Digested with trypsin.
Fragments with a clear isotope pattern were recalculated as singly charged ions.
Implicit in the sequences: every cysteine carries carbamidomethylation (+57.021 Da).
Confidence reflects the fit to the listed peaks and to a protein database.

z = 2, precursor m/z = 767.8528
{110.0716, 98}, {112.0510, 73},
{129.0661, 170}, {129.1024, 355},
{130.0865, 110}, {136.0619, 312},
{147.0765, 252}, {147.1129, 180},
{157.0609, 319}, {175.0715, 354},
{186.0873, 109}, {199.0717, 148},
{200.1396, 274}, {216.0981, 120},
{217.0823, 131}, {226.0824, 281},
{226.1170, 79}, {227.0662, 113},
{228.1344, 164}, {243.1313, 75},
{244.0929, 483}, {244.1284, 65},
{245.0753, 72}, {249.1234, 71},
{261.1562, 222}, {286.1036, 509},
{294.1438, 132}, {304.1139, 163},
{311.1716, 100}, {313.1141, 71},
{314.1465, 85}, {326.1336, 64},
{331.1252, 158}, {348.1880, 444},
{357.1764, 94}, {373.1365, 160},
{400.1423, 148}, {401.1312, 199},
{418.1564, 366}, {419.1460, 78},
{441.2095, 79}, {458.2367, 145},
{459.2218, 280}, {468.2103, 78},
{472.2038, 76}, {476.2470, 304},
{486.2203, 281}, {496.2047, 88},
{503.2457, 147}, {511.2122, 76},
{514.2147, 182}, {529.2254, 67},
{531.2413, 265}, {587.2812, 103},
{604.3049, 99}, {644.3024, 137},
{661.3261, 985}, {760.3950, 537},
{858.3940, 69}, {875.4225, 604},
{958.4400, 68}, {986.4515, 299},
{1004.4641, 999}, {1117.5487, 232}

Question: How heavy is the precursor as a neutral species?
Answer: Multiplying (m/z − 1.00728) by 2 gives a neutral mass of 1533.691 Da.

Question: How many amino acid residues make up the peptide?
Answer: Length: 14 residues.

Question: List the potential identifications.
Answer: {"SSENIEDVGQQSNK": 0.99}

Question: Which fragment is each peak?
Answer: 129.1024 (y1-18), 130.0865 (y1-17), 147.0765 (a2), 147.1129 (y1), 157.0609 (b2-18), 175.0715 (b2), 186.0873 (internal GQ), 199.0717 (internal SE-18), 200.1396 (internal NI-28), 216.0981 (internal QS), 217.0823 (internal SE), 226.0824 (internal EN-18), 227.0662 (internal ED-18), 228.1344 (internal NI), 244.0929 (internal EN), 244.1284 (y2-17), 245.0753 (internal ED), 261.1562 (y2), 286.1036 (b3-18), 304.1139 (b3), 313.1141 (internal SEN-18), 314.1465 (internal GQQ), 331.1252 (internal SEN), 348.1880 (y3), 357.1764 (internal ENI), 400.1423 (b4-18), 401.1312 (b4-17), 418.1564 (b4), 458.2367 (y4-18), 459.2218 (y4-17), 472.2038 (internal NIED), 476.2470 (y4), 486.2203 (internal ENIE), 503.2457 (a5), 514.2147 (b5-17), 531.2413 (b5), 587.2812 (y5-17), 604.3049 (y5), 644.3024 (y6-17), 661.3261 (y6), 760.3950 (y7), 858.3940 (y8-17), 875.4225 (y8), 986.4515 (y9-18), 1004.4641 (y9), 1117.5487 (y10)